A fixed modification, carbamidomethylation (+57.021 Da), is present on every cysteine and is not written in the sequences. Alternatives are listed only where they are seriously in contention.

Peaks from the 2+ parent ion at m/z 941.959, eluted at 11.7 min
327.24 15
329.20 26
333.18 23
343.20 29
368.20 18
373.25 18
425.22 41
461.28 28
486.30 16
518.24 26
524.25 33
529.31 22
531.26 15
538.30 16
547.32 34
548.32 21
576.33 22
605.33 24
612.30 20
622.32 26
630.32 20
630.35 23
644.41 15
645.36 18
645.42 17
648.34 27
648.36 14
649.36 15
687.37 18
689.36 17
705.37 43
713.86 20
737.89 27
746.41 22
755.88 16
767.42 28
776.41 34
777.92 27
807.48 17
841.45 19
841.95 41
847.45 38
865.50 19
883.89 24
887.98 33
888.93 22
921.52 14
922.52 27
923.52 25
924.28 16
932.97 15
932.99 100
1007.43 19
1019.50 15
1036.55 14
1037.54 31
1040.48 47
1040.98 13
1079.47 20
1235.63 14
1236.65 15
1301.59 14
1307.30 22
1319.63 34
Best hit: TTGISSTGAADGGYNAQLAK - confident
Modified residues: none; Formula: C78H127N23O31; Explained intensity: 32%; Cleavages seen: 10 of 19; Protein match: Structural maintenance of chromosomes protein 2 (SMC2, P38989); Protein's organism: Saccharomyces cerevisiae; Specificity: one end was not made by the enzyme
Interpreted peaks:
327.24 15 unassigned
329.20 26 unassigned
333.18 23 unassigned
343.20 29 unassigned
368.20 18 unassigned
373.25 18 b4
425.22 41 unassigned
461.28 28 unassigned
486.30 16 unassigned
518.24 26 unassigned
524.25 33 unassigned
529.31 22 b6-H2O
531.26 15 unassigned
538.30 16 unassigned
547.32 34 b6
548.32 21 unassigned
576.33 22 unassigned
605.33 24 unassigned
612.30 20 unassigned
622.32 26 unassigned
630.32 20 unassigned
630.35 23 b7-H2O
644.41 15 y6
645.36 18 unassigned
645.42 17 unassigned
648.34 27 b7
648.36 14 unassigned
649.36 15 unassigned
687.37 18 b8-H2O
689.36 17 unassigned
705.37 43 b8
713.86 20 unassigned
737.89 27 unassigned
746.41 22 unassigned
755.88 16 y16²⁺
767.42 28 unassigned
776.41 34 b9
777.92 27 unassigned
807.48 17 y7
841.45 19 unassigned
841.95 41 unassigned
847.45 38 b10
865.50 19 unassigned
883.89 24 unassigned
887.98 33 unassigned
888.93 22 unassigned
921.52 14 y9
922.52 27 unassigned
923.52 25 unassigned
924.28 16 unassigned
932.97 15 unassigned
932.99 100 p-H2O²⁺
1007.43 19 unassigned
1019.50 15 b12
1036.55 14 y10
1037.54 31 unassigned
1040.48 47 unassigned
1040.98 13 unassigned
1079.47 20 unassigned
1235.63 14 y13
1236.65 15 unassigned
1301.59 14 unassigned
1307.30 22 unassigned
1319.63 34 y14-NH3

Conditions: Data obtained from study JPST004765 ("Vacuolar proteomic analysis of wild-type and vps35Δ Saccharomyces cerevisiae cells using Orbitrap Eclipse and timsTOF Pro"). The sample was prepared from Saccharomyces cerevisiae. Experimental condition: strain: BY4741; material: isolated vacuoles; genotype: vps35 deletion; time: stationary phase. The protein sample was treated with trypsin for digestion. Fragment m/z values are accurate only to about 0.5.